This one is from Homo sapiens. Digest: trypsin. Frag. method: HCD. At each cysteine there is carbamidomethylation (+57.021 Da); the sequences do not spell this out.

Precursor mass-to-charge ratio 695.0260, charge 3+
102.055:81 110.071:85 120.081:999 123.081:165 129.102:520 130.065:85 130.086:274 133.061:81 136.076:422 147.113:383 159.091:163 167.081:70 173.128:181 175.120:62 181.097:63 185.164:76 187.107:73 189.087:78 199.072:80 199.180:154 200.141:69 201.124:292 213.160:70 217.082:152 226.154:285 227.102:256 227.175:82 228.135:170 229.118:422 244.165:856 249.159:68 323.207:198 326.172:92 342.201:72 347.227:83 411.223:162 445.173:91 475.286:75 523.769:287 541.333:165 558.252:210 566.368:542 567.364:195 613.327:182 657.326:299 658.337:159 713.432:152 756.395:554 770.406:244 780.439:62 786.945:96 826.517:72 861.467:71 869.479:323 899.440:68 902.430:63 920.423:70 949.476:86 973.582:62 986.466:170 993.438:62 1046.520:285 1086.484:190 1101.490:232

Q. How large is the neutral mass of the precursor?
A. 2082.056 Da. Working: subtract the proton mass 1.00728 from the m/z, then multiply by 3.

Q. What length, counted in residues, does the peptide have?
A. Length: 19 residues.

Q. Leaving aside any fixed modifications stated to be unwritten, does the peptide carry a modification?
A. Yes, modified as follows: oxidation on M1.

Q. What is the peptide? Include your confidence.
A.
1. M[+15.9949]PAEIVVLLDSEDNPSLPK (99%)

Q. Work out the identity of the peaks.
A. imm E at 102.055, y1-H2O+ at 129.102, y1-NH3+ at 130.086, y1+ at 147.113, b2-CH4SO+ at 181.097, y2-H2O+ at 226.154, y2+ at 244.165, int EIV at 342.201, int PAEI at 411.223, b4+ at 445.173, y5+ at 541.333, b5+ at 558.252, b6+ at 657.326, b7+ at 756.395, y7+ at 770.406, b8+ at 869.479, y8+ at 899.440, y9+ at 986.466, y10+ at 1101.490

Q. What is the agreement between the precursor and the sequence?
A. theoretical_mz=695.0258; error=+0.3 ppm.

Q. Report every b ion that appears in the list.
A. b4, b5, b6, b7 and b8.

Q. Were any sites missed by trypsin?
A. No site was missed.

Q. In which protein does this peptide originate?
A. Spindlin interactor and repressor of chromatin-binding protein (SPINDOC, Q9BUA3), residues 171 to 189.